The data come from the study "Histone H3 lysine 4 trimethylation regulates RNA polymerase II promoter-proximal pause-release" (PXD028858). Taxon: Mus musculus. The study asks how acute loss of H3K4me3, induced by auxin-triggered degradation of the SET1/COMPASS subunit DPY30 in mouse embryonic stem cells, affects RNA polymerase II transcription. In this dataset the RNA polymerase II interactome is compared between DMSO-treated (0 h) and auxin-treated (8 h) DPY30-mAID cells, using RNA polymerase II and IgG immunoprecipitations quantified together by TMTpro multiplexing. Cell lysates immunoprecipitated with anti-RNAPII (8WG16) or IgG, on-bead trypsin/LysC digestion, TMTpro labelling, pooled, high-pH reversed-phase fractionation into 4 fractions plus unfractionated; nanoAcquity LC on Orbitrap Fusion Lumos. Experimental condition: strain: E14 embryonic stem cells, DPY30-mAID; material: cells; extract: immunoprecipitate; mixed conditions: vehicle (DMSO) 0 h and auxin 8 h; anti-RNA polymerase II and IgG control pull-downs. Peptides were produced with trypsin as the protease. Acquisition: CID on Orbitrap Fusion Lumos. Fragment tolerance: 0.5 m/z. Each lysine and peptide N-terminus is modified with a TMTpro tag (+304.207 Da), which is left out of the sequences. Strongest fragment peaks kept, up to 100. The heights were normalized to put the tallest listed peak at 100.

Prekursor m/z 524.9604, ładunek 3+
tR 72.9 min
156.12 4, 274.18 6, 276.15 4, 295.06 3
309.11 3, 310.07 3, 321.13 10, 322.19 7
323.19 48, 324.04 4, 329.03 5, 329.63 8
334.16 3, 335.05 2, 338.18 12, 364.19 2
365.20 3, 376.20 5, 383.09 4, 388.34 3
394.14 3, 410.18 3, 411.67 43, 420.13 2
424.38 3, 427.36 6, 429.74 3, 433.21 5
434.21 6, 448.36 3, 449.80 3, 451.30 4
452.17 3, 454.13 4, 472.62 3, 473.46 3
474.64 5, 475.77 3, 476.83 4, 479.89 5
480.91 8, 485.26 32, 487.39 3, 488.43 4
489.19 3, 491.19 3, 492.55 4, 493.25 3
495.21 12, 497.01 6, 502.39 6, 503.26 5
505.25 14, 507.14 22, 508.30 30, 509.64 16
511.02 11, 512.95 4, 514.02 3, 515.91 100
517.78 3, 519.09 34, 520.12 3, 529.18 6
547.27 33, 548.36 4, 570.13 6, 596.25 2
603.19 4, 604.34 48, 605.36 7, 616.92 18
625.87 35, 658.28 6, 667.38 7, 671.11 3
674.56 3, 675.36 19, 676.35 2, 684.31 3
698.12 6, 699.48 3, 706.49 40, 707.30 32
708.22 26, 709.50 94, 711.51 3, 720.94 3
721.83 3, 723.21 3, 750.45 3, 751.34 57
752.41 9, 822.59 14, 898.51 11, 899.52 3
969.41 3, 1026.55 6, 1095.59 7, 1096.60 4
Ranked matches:
1) DLAFAQAYLTR, probability 30%
2) QDSNRSEK selected as M+1, probability 5%
Another sequence also explains some of the peaks.
Observed mass: 1571.859 Da
Fragment matches under the best match: 276.15 (y2), 969.41 (y8), 485.26 (y8++), 420.13 (b1), 604.34 (b3), 511.02 (b7++), 505.25 (a2), 411.67 (y7++ or b5++), 751.34 (y6 or b4), 822.59 (b5 or y7), 519.09 (p-H2O+++)